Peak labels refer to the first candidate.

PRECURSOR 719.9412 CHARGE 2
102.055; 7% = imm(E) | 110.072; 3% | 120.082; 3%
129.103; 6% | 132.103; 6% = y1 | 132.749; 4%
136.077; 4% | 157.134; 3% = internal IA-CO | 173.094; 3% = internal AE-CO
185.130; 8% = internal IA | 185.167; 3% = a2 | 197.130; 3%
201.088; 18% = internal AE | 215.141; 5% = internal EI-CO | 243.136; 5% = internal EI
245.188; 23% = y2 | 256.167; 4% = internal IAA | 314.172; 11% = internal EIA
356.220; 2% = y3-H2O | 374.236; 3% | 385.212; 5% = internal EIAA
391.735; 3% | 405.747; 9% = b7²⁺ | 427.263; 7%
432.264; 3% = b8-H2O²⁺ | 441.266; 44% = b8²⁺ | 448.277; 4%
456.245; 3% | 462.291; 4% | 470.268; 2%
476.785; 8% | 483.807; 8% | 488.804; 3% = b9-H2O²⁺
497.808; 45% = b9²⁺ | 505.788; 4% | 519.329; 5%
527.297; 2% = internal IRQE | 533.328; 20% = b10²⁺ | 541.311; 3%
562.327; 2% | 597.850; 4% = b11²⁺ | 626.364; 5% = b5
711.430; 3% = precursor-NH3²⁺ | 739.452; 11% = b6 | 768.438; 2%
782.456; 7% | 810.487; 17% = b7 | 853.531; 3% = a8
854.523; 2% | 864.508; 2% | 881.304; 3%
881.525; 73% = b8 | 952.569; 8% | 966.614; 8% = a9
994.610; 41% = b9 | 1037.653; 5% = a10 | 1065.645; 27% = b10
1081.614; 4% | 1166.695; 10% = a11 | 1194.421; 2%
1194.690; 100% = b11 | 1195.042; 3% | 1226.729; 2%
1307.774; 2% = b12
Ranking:
1. VIRQEIAALAEIL: secure
Formula: C65H115N17O19
Calculated monoisotopic mass: 1437.8555 Da
Mass error: +8.6 ppm
Intensity explained: 83%
Bonds covered: 8 of 12
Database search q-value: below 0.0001
Taxon: Nitratidesulfovibrio vulgaris
Observed mass: 1437.868 Da

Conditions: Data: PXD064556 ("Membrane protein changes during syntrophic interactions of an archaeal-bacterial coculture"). Organisms in this study: Nitratidesulfovibrio vulgaris str. Hildenborough and Methanococcus maripaludis S2. Experimental condition: material: whole cells; medium: CCMA medium, anaerobic, 37 °C; time: stationary phase. Enzymatic digestion was performed using trypsin. Acquisition: HCD on Orbitrap Exploris 480.